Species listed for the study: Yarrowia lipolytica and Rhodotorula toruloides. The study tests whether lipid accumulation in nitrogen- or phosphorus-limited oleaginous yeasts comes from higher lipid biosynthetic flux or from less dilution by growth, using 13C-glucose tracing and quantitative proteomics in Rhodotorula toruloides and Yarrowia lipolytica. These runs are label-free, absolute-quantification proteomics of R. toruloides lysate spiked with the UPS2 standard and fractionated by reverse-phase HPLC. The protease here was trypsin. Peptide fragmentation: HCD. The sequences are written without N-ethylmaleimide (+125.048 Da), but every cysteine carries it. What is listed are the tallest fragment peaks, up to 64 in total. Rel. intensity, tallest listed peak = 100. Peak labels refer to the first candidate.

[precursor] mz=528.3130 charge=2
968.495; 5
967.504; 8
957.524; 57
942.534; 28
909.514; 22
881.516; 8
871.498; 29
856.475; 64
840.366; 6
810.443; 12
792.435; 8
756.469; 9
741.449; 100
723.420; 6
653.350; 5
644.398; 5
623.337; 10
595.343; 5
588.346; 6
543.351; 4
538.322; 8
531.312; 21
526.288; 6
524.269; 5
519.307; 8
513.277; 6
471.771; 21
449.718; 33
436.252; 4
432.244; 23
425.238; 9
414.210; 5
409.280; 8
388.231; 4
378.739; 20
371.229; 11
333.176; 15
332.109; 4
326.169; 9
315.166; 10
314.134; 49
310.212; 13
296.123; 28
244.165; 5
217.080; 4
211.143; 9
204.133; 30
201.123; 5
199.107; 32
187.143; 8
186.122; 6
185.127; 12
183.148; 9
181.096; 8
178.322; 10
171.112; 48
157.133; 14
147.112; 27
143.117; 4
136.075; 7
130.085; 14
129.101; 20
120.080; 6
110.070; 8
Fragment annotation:
y1-H2O 129.101
y1-NH3 130.085
y1 147.112
a2 157.133
b2 185.127
y7++ 378.739
y8++ 436.252
y9++ 471.771
b5 513.277
prec-H2O++ 519.307
y5 543.351
b7 723.420
y7 756.469
b8-H2O 792.435
b8 810.443
y8 871.498
a9 881.516
b9 909.514
y9 942.534
Proposed peptides:
  IADGRPLSVK, probability 0.99
Modified residues: none
Precursor error: -1.9 ppm
Share of listed intensity explained: 27%
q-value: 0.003
Residues the ladder does not order: G4-R5, P6-L7